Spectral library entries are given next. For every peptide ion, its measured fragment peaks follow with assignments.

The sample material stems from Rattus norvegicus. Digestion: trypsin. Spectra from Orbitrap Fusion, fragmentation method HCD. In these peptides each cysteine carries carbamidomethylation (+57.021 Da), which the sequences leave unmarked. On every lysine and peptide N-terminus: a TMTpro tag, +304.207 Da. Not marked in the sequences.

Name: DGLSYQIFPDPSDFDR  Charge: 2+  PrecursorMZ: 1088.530
120.081 [3] = Imm-F
158.092 [3] = y1-NH3
173.501 [7]
175.119 [33] = y1
201.123 [2] = internal-LS
230.170 [13]
232.177 [3]
233.180 [6]
289.133 [3]
300.119 [4] = internal-DPS
305.214 [14] = intact tag
306.160 [3]
348.256 [4]
376.251 [6]
390.304 [10]
417.296 [3]
418.299 [18]
419.243 [25]
420.241 [15] = b1
437.214 [21] = y3
451.320 [7]
477.263 [7] = b2
487.783 [3]
508.341 [3]
534.270 [4]
544.341 [3]
546.357 [9]
562.214 [3] = internal-PSDFD
562.352 [6] = a3
563.383 [2]
590.347 [8] = b3
633.339 [3]
659.369 [4] = b4-H2O
674.416 [7]
677.378 [7] = b4
718.315 [5] = y6-H2O
719.300 [5] = y6-NH3
732.407 [6]
736.326 [100] = y6
775.465 [3]
812.448 [3] = a5
822.431 [3] = b5-H2O
840.443 [6] = b5
861.450 [17]
903.522 [5]
940.506 [3] = a6
948.405 [5] = y8
968.501 [17] = b6
974.558 [3]
976.478 [4]
1075.544 [4]
1080.074 [3]
1080.569 [5]
1081.585 [7] = b7
1095.474 [4] = y9
1102.618 [3]
1228.653 [3] = b8
1274.642 [5]
1402.697 [2]
1440.736 [3] = b10
1503.748 [6]
1631.805 [3]
1756.813 [2] = y15
1759.866 [2]
Assignment confidence: 0.99